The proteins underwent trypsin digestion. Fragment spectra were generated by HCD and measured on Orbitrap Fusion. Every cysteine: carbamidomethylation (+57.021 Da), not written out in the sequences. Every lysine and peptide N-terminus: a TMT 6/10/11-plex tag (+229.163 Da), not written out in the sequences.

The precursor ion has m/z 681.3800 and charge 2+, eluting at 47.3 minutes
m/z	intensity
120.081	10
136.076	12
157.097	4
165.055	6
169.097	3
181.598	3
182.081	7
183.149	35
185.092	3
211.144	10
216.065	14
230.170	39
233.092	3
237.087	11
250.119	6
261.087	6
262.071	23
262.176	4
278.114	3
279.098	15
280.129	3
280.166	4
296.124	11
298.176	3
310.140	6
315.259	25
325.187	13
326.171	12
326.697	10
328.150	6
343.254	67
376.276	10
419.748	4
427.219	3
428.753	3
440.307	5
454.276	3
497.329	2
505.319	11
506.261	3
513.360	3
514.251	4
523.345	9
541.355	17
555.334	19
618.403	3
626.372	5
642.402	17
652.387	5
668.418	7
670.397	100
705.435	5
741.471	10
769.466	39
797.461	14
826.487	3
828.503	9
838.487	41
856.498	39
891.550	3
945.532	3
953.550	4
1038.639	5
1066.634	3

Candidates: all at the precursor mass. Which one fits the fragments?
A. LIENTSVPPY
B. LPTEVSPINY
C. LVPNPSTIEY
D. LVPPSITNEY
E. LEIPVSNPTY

B
In terms of matched b and y ions, the counts are 2 for A, 11 for B, 2 for C, 2 for D and 2 for E.

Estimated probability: 99%
Explained peaks: b4 = 670.397; b1 = 343.254; b6-H2O = 838.487; b6 = 856.498; tag ion = 230.170; b5 = 769.466; PI-CO internal = 183.149; a1 = 315.259; b3 = 541.355; a4 = 642.402; y2-NH3 = 279.098; PIN internal = 325.187; imm(Y) = 136.076; y2 = 296.124; a5 = 741.471; PI internal = 211.144; b3-H2O = 523.345; a6 = 828.503; y1 = 182.081; PTE internal = 328.150; PTE-H2O internal = 310.140; b2 = 440.307; b4-H2O = 652.387; a8 = 1038.639; SP-CO internal = 157.097; PTEVS internal = 514.251; b7 = 953.550; SPI-H2O internal = 280.166; y4 = 506.261; a3 = 513.360; SP internal = 185.092; b8 = 1066.634; PTEV internal = 427.219; SPI internal = 298.176; y2-H2O = 278.114